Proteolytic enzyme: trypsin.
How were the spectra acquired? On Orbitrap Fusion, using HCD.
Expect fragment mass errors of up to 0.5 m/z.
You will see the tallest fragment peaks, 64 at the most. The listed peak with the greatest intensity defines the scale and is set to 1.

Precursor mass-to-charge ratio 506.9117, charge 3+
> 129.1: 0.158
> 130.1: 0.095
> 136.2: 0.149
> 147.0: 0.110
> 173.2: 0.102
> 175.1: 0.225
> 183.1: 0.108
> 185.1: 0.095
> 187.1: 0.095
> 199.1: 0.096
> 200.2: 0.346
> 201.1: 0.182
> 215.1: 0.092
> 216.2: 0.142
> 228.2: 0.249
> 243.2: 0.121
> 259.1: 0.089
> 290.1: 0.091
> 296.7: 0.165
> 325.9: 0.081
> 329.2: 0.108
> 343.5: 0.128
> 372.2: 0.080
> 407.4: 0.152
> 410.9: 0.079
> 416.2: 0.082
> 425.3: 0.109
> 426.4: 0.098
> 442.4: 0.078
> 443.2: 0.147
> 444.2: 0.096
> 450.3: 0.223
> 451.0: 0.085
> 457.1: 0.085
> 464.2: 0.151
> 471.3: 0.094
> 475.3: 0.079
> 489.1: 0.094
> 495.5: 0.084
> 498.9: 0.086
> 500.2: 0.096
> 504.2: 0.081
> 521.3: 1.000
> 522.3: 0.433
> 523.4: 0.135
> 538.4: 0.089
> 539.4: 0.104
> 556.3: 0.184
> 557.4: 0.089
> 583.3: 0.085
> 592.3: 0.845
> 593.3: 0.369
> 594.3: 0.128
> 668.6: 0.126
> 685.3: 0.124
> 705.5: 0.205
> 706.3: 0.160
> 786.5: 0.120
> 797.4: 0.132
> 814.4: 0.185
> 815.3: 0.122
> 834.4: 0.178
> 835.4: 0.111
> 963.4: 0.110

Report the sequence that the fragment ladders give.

The precursor has m/z 506.9117 and charge 3+, which gives a neutral mass of 1517.713 Da.

From the C-terminus, the y series, with water plus one proton (19.018) as its origin:
y1 175.1: +156.1 = R
y2 290.1: +115.0 = D
y? 464.2: +174.1 = a mass that would fit S + S
y? 521.3: +57.1 = G
y? 592.3: +71.0 = A
y? 705.5: +113.2 = L/I
y? 834.4: +128.9 = E
y? 963.4: +129.0 = E
From the last y ion to the whole peptide (MH+): 555.3 = an unassigned stretch

b ladder from the N-terminus, baseline proton = 1.007:
b2 228.2: +227.2 = a gap, perhaps A + R, or K/Q + V, or L/I + N
b4 443.2: +215.0 = a gap, perhaps K/Q + S, or N + T
b5 556.3: +113.1 = L/I
b6 685.3: +129.0 = E
b7 814.4: +129.1 = E

Together the steps give <227.2><215.0>LEELAG<174.1>DR, with each open stretch written as its mass. L = Leu or Ile.

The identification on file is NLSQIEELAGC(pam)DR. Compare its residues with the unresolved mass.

- NL: calculated 227.127, observed 227.2
- SQ: calculated 215.091, observed 215.0
- C(pam): calculated 174.046, observed 174.1
Peptide mass: 1517.714 Da (calculated).

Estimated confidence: 90%
Peaks accounted for: 521.3 [y4], 592.3 [y5], 522.3 [y4 iso1], 593.3 [y5 iso1], 200.2 [a2], 228.2 [b2], 175.1 [y1], 705.5 [y6], 814.4 [b7], 556.3 [b5], 834.4 [y7], 296.7 [y5++], 464.2 [y3], 443.2 [b4], 685.3 [b6], 815.3 [b7 iso1], 835.4 [y7 iso1], 963.4 [y8], 290.1 [y2], 557.4 [b5 iso1], 504.2 [y4-NH3]